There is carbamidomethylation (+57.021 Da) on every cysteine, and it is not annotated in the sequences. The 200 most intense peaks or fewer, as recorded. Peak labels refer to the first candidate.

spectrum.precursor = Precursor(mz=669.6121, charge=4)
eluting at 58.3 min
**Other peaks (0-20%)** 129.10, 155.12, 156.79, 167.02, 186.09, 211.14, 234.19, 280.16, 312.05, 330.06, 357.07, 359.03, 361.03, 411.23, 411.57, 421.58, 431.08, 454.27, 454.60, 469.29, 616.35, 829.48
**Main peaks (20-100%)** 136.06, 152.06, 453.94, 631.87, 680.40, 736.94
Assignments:
mz,ion
469.29,y9++
631.87,y12++
421.58,y12+++
680.40,y13++
453.94,y13+++
736.94,y14++
829.48,y16++
129.10,y1-H2O+
280.16,b3-H3PO4+
186.09,internal GQ
211.14,internal LP
454.27,y13+++ iso1
454.60,y13+++ iso2
What it could be:
1. S[Phospho]LPLGVEELGQLPPVEGPGGRPLRK: 90%
Chemical formula: C116H196N33O37P
Theoretical neutral mass: 2674.4208 Da
Matched intensity: 54%
Bond coverage: 5 of 24
Protein's organism: Homo sapiens
Observed mass: 2674.419 Da
Residues whose order the peaks leave open: S1-L9, G10-Q11, P14-E16, G17-K25

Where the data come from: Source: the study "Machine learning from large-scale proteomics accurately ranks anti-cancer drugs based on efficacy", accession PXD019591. organism=Homo sapiens. Conditions of this sample: material: cancer cell line. The protease used was trypsin. Instrument for these spectra: Q Exactive Plus.